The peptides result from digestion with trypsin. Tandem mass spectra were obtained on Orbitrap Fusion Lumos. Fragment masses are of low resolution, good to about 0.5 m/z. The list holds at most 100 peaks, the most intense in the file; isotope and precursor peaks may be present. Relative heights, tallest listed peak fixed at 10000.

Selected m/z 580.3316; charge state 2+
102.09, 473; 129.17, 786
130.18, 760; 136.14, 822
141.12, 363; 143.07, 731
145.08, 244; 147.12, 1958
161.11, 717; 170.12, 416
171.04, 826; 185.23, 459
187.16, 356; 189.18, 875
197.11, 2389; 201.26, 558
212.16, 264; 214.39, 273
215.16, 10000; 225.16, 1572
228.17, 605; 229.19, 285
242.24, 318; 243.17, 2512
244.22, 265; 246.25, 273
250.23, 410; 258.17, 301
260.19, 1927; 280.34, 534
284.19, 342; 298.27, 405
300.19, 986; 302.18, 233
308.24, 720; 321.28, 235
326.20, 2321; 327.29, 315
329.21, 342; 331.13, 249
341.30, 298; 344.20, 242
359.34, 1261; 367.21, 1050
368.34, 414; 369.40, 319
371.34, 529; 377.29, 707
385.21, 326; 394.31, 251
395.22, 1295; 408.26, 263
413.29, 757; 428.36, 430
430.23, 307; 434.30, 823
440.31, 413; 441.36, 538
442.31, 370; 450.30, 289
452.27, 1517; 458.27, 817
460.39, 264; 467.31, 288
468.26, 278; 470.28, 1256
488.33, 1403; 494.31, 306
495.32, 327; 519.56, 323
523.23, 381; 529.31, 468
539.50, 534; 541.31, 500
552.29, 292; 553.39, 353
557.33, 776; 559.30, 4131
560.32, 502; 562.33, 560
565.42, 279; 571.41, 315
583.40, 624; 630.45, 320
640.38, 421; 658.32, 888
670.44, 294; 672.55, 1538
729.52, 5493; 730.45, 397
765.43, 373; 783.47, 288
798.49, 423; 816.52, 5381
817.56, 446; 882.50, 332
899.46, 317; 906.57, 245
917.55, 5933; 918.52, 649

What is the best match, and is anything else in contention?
{"ELTSGLAEVIK": 0.99}

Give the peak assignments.
a1 102.09, y1-H2O 129.17, y1 147.12, a2 215.16, b2-H2O 225.16, y2-H2O 242.24, b2 243.17, y2 260.19, b3-H2O 326.20, y3-H2O 341.30, b3 344.20, y3 359.34, b4-H2O 413.29, b5-H2O 470.28, y4 488.33, y5 559.30, y5 M+1 560.32, b6-H2O 583.40, y6 672.55, y7 729.52, y7 M+1 730.45, b8-H2O 783.47, y8-H2O 798.49, y8 816.52, y8 M+1 817.56, b9-H2O 882.50, y9 917.55, y9 M+1 918.52

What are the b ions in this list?
b2 and b3.

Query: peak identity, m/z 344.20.
m/z 344.20 is identified as b3, representing the first 3 residues (ELT), charge 1+.

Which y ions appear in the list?
y1, y2, y3, y4, y5, y6, y7, y8 and y9.

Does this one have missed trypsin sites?
No.